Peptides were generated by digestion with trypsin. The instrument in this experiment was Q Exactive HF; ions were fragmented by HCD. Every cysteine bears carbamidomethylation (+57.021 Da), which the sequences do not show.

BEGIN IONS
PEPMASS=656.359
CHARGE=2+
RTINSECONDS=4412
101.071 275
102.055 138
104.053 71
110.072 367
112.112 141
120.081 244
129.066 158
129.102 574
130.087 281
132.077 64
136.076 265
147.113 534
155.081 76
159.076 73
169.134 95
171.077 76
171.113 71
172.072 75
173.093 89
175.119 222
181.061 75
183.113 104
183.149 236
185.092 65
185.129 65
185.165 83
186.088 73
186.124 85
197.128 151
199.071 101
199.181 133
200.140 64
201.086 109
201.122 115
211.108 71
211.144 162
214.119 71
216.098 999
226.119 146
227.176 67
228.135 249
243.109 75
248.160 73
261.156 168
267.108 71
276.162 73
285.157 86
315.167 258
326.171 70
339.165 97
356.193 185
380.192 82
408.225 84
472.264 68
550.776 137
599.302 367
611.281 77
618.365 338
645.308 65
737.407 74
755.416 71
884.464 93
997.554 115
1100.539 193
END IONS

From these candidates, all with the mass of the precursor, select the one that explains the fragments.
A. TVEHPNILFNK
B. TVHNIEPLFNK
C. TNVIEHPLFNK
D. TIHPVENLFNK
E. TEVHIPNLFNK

C, peptide TNVIEHPLFNK. Tally of matched b and y ions: 4 for A, 5 for B, 9 for C, 3 for D and 3 for E.

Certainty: high, 99%
Fragment assignments: 147.11 -> y1, 261.16 -> y2, 408.23 -> y3, 618.37 -> y5, 755.42 -> y6, 884.46 -> y7, 997.55 -> y8, 216.10 -> b2, 315.17 -> b3, 129.10 -> y1-H2O, 130.09 -> y1-NH3, 199.07 -> b2-NH3, 339.17 -> b6-NH3^2, 380.19 -> internal IEH, 102.06 -> imm. E, 110.07 -> imm. H, 120.08 -> imm. F